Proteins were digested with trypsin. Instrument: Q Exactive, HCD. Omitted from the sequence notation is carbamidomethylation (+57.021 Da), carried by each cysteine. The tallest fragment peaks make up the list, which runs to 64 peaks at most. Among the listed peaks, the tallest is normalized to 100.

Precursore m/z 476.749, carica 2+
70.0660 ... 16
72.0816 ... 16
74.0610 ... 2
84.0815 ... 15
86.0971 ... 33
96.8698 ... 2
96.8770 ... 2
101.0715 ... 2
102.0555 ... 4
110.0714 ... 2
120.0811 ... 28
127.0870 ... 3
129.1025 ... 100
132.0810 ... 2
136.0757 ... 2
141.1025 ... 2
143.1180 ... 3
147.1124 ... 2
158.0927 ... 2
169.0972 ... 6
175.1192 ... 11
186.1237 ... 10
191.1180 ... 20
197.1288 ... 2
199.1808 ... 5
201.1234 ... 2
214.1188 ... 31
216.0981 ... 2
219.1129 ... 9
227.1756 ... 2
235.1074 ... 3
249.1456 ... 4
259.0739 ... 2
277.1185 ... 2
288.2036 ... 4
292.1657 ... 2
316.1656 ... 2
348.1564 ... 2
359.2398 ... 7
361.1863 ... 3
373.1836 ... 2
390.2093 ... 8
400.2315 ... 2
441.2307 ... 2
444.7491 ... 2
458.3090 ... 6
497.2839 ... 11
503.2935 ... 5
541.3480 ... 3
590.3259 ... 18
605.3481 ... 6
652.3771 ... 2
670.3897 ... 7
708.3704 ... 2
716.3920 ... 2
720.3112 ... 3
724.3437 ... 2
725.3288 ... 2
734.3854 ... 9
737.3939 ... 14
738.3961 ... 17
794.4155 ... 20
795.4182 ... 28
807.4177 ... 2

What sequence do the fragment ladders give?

In neutral form, the 2+ precursor at m/z 476.749 has a mass of 951.483 Da.

y ions, from the C-terminus, starting at water plus a proton (19.018):
y1 175.1192: +156.1014 = R
y2 288.2036: +113.0844 = L/I
y3 359.2398: +71.0362 = A
y4 458.3090: +99.0692 = V
y5 605.3481: +147.0391 = M(+15.99)
y6 734.3854: +129.0373 = E
Step from the last y ion to MH+: 218.11 = possibly A + F (order not shown)

b-ion ladder, read starting at the N-terminus, from a single proton (1.007):
b2 219.1129: +218.1056 = possibly A + F (order not shown)
b3 348.1564: +129.0435 = E

Partial sequence: <218.1056>EM(+15.99)VALR. Mass does not tell L from I, so L stands for either.

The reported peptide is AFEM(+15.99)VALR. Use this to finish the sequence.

AF accounts for the 218.1056 gap (calc. 218.106).
Its calculated mass is 951.485 Da, and the precursor gives 951.483.

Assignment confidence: 0.99
Peak labels: 86.10 = imm(L/I), 120.08 = imm(F), 191.12 = a2, 72.08 = imm(V), 175.12 = y1, 734.39 = y6, 219.11 = b2, 670.39 = y6-CH4SO, 359.24 = y3, 458.31 = y4, 605.35 = y5, 288.20 = y2, 102.06 = imm(E), 541.35 = y5-CH4SO, 444.75 = precursor-CH4SO 2+, 441.23 = y7 2+, 158.09 = y1-NH3, 348.16 = b3